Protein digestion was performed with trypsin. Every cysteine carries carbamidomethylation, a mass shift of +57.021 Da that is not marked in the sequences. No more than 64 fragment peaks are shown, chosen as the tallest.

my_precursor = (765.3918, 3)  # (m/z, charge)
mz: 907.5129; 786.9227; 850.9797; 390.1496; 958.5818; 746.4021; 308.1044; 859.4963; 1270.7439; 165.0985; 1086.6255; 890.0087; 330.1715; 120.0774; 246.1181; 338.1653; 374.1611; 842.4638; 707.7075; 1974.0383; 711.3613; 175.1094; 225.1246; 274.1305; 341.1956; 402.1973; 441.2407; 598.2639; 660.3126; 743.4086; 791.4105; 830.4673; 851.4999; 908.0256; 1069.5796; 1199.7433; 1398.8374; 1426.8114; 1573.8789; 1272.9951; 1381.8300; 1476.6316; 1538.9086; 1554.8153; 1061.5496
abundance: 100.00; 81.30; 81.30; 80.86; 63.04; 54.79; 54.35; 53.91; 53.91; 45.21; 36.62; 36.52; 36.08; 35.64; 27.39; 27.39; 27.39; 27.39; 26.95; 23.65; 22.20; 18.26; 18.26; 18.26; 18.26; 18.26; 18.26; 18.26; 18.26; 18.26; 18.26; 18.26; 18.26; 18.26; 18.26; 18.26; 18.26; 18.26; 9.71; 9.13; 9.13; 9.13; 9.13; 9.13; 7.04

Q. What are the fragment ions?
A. y_6 = 746.4021 | y_7 = 859.4963 | y_8 = 958.5818 | y_9 = 1086.6255 | y_11 = 1270.7439 | y_13++ = 743.4086 | y_15++ = 850.9797 | y_16++ = 907.5129 | y_17 = 1974.0383 | y_18+++ = 707.7075 | y_7-NH3 = 842.4638 | y_9-NH3 = 1069.5796

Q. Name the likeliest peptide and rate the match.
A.
1. [Acetyl]-MFCLQSSQALQVLENSLRK (0.99)